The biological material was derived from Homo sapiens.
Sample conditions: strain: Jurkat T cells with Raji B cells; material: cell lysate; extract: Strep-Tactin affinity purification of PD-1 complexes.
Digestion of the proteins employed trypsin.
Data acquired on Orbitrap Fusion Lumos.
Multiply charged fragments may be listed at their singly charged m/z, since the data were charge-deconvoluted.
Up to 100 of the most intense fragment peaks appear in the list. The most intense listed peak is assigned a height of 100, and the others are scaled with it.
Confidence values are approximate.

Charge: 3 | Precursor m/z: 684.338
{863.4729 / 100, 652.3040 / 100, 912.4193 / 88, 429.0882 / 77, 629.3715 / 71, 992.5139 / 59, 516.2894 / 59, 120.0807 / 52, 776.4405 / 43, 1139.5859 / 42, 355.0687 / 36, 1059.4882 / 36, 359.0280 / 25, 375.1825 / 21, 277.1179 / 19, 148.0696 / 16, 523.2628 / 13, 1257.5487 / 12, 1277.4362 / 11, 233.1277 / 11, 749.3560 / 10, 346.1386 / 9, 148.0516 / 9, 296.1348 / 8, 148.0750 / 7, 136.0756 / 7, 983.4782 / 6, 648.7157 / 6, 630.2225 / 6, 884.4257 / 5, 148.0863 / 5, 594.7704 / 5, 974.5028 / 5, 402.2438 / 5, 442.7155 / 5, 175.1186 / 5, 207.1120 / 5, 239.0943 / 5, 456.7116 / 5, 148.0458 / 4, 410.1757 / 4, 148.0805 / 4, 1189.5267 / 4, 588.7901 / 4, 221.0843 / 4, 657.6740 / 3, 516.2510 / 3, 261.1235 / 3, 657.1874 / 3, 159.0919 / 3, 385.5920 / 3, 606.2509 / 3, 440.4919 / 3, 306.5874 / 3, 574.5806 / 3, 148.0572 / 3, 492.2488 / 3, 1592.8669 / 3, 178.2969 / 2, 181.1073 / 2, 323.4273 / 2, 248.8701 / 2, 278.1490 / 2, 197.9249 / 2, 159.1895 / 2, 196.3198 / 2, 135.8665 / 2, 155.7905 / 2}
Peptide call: TH(+57.02)NLEPYFESFINNLR
Probability: 0.65
Lower-ranked matches: (+57.02)-THNLEPYFESFINNLR (confidence 0.05); none of these (confidence 0.30)
Precursor neutral mass: 2049.992 Da
Assignments, taking the likeliest candidate: 120.0807 [F immonium], 136.0756 [Y immonium], 175.1186 [y1+], 233.1277 [internal PY-CO], 261.1235 [internal PY], 277.1179 [internal FE], 296.1348 [b2+], 375.1825 [b6++], 402.2438 [y3+], 410.1757 [b3+], 456.7116 [b7++], 516.2894 [y4+], 523.2628 [b4+], 594.7704 [b9++], 629.3715 [y5+], 652.3040 [b5+], 749.3560 [b6+], 776.4405 [y6+], 863.4729 [y7+], 884.4257 [a7+], 912.4193 [b7+], 974.5028 [y8-H2O+], 992.5139 [y8+], 1059.4882 [b8+], 1139.5859 [y9+], 1257.5487 [b10-H2O+]